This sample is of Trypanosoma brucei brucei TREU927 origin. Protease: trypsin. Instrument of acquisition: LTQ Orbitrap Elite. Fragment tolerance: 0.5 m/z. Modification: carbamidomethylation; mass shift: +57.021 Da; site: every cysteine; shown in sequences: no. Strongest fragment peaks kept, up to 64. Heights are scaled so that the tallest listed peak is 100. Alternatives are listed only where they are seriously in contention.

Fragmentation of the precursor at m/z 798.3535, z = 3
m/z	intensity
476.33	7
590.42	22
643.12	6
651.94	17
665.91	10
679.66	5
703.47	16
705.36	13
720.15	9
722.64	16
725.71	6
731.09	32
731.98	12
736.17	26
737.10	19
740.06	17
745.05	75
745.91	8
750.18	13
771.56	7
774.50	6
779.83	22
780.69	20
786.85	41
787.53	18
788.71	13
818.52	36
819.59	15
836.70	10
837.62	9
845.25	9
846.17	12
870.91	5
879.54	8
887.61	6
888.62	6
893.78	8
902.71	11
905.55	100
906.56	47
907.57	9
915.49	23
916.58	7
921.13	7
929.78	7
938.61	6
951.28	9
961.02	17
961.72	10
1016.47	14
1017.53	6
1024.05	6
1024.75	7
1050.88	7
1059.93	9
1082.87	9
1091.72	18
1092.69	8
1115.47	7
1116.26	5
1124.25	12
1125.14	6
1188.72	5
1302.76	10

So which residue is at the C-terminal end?
Lysine, written K.

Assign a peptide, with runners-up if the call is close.
- SMYHWPITGDNWSDLNEAEK [99%]

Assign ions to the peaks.
476.33 → y4
590.42 → y5
651.94 → b11++ or y11-H2O++
703.47 → y6
705.36 → b5
731.09 → y13-H2O++
736.17 → b12-H2O++
740.06 → y13++
745.05 → b12++
787.53 → y14-H2O++
818.52 → y7
819.59 → y7 isotope
845.25 → y15++
846.17 → b14++
902.71 → b15++
905.55 → y8
906.56 → y8 isotope
915.49 → b7
916.58 → b7 isotope
1016.47 → b8
1017.53 → b8 isotope
1024.05 → b17++
1091.72 → y9
1092.69 → y9 isotope
1124.25 → b19++
1188.72 → b10
1302.76 → b11

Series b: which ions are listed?
b5, b7, b8, b10, b11, b12, b14, b15, b17 and b19.

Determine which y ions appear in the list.
y4, y5, y6, y7, y8, y9, y13 and y15.